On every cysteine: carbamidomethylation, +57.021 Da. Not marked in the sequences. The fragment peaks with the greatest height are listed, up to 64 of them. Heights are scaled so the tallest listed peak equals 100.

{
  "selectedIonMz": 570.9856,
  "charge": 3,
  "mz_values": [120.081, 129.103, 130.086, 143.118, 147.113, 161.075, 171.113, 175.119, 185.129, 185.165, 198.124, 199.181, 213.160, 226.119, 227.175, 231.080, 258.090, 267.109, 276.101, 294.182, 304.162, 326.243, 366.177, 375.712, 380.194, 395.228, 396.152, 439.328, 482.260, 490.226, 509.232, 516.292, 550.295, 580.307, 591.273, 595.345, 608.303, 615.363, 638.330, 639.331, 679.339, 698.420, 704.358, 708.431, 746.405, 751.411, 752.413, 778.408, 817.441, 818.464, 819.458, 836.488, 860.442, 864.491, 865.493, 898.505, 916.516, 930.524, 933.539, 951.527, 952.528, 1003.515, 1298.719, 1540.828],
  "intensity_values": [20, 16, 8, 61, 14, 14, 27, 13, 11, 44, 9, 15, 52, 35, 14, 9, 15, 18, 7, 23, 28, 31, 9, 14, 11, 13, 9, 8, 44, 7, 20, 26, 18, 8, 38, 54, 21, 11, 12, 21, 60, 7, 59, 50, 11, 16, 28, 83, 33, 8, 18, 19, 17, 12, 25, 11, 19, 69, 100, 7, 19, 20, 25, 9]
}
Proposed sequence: AVIEHEVPQILSTFK [0.99]
Mods: none
Chemical formula: C79H127N19O23
Calculated mass: 1709.9352 Da
Backbone bonds with an ion: 12 of 14
Assigned peaks: [(933.539, "y8"), (778.408, "b7"), (143.118, "a2"), (679.339, "b6"), (595.345, "y5"), (213.160, "VI internal"), (708.431, "y6"), (185.165, "VI-CO internal"), (482.260, "y4"), (226.119, "PQ internal"), (171.113, "b2"), (1298.719, "y11"), (294.182, "y2"), (509.232, "IEHE internal"), (1003.515, "b9"), (120.081, "imm. F"), (916.516, "y8-NH3"), (836.488, "y7"), (550.295, "b5"), (267.109, "EH internal"), (819.458, "y7-NH3"), (129.103, "y1-H2O"), (199.181, "IL-CO internal"), (147.113, "y1"), (227.175, "IL internal"), (395.228, "y3"), (380.194, "IEH internal"), (1540.828, "y13"), (198.124, "PQ-CO internal"), (396.152, "EHE internal"), (366.177, "HEV internal"), (130.086, "y1-NH3")]

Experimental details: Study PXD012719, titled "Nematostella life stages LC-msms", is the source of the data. The analysed material came from Nematostella vectensis. Protein cleavage by trypsin. The experiment used Q Exactive as its mass spectrometer. Peaks come from MaxQuant's processed lists, in which most multiply charged fragments are given as 1+.